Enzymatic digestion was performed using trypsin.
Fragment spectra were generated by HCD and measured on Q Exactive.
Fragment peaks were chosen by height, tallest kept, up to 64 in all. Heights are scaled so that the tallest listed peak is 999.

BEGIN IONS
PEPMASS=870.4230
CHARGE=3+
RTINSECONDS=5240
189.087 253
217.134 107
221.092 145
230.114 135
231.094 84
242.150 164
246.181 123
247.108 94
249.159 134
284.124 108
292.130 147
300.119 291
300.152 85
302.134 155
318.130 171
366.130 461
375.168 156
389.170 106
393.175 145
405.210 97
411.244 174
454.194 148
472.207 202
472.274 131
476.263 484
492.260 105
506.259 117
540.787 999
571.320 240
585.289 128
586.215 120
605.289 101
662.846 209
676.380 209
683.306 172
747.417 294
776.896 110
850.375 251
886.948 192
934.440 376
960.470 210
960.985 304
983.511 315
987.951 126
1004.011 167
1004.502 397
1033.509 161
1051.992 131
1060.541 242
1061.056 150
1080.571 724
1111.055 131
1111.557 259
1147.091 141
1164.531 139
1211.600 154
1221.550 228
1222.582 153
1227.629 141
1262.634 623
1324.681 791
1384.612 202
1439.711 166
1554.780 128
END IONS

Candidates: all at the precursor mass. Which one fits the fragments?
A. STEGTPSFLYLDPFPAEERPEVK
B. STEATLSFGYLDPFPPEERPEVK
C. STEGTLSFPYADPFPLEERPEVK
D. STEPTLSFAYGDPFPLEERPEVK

It's B: STEATLSFGYLDPFPPEERPEVK. Count the b and y ions that match: 4 for A, 19 for B, 4 for C and 5 for D.

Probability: 90%
Marked peaks:
m/z 246.181: y_2
m/z 472.274: y_4
m/z 983.511: y_8
m/z 492.260: y_8 2+
m/z 1080.571: y_9
m/z 540.787: y_9 2+
m/z 1227.629: y_10
m/z 1324.681: y_11
m/z 662.846: y_11 2+
m/z 1439.711: y_12
m/z 776.896: y_13 2+
m/z 886.948: y_15 2+
m/z 960.470: y_16 2+
m/z 1004.011: y_17 2+
m/z 1060.541: y_18 2+
m/z 1111.055: y_19 2+
m/z 189.087: b_2
m/z 318.130: b_3
m/z 389.170: b_4
m/z 300.119: b_3-H2O
m/z 472.207: b_5-H2O
m/z 585.289: b_6-H2O
m/z 221.092: int GY
m/z 284.124: int TEA-H2O
m/z 292.130: int SFG
m/z 302.134: int TEA
m/z 405.210: int LSFG
m/z 1111.557: y_19 2+ iso1